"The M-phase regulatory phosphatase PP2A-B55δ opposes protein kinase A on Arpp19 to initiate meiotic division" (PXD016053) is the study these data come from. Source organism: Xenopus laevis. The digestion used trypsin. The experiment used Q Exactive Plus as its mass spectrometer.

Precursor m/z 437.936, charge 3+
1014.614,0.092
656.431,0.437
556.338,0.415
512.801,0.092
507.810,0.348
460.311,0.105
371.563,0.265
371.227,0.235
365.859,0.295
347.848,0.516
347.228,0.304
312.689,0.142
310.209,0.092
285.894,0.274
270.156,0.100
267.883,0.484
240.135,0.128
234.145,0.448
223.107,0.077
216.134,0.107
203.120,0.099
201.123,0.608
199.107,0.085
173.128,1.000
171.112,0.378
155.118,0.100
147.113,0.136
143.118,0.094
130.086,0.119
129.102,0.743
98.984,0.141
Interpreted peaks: y1 (147.113); y2 (234.145); y3 (347.228); y4 (460.311); y6 (656.431); y9 (1014.614); y9^2 (507.810); y10^2 (556.338); y10^3 (371.227); b2 (201.123); y1-H2O (129.102); y1-NH3 (130.086); y2-H2O (216.134); a2 (173.128); internal PT-CO (171.112); internal PT (199.107); internal PVL (310.209); y10^3 iso1 (371.563)
Top hit: LSPTEKPVLLSK
Match probability: 99%
Modifications: none
Elemental formula: C60H106N14O18
Theoretical neutral mass: 1310.7810 Da
Intensity explained: 70%
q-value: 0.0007
Neutral mass: 1310.786 Da